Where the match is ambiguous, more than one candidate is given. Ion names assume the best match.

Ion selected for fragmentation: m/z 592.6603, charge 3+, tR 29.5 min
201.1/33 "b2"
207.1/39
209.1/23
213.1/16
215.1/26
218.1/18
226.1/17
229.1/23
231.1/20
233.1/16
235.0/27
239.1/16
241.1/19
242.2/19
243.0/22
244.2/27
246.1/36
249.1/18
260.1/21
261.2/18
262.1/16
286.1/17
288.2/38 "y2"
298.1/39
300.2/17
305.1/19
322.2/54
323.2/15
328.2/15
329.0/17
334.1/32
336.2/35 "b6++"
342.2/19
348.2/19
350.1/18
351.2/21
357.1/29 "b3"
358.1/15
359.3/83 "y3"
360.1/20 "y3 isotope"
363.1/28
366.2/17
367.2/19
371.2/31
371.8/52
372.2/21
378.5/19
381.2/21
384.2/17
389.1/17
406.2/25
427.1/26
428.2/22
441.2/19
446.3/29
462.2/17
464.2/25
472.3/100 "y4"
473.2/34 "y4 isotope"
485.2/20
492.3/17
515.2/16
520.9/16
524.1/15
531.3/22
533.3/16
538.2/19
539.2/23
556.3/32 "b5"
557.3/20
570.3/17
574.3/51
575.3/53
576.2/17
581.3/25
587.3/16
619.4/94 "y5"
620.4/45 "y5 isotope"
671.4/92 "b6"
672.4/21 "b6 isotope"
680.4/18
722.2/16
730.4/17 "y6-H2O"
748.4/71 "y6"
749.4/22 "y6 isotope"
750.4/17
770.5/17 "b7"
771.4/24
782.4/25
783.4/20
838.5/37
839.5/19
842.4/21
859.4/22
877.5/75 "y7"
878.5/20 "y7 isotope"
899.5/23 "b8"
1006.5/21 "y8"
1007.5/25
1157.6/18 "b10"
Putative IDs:
1) SLRKADVEEEFLALR (firm, 99%)
PTMs: none
Elemental formula: C78H130N22O25
Theoretical neutral mass: 1774.9577 Da
Backbone bonds with an ion: 11 of 14
Species: Homo sapiens
Neutral mass: 1774.959 Da

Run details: This one is from Homo sapiens. Sample details: strain: HEK293A; material: cells; genotype: co-transfected NTD-RRP1B and CTD-PP1g split TurboID; treatment: biotin labeling; time: 4 h biotin labeling; extract: streptavidin affinity purification, on-bead digestion. The proteins had been digested by trypsin. How were the spectra acquired? On LTQ Orbitrap, using HCD. MS2 resolution: low (0.5 m/z tolerance).